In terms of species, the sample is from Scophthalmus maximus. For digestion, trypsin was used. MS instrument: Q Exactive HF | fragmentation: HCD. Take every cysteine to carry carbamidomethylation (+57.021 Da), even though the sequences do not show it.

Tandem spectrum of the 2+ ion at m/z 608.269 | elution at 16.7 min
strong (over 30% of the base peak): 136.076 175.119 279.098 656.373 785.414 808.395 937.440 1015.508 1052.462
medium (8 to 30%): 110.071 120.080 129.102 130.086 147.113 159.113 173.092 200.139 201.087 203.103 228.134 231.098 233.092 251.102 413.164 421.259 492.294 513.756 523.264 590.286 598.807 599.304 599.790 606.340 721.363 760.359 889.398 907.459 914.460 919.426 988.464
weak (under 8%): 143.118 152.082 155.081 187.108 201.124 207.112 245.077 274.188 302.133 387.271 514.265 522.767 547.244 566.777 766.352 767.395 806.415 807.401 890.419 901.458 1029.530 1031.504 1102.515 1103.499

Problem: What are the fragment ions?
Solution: 136.076 Y immonium | 937.440 y8 | 808.395 y7 | 1052.462 y9 | 279.098 b2 | 175.119 y1 | 251.102 a2 | 606.340 y5 | 721.363 y6 | 421.259 y3 | 120.080 F immonium | 492.294 y4 | 919.426 y8-H2O | 274.188 y2

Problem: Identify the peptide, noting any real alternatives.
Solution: YDESDNAFVR
Confidence: 99%

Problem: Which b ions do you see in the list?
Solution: b2.

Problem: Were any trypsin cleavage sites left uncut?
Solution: None present.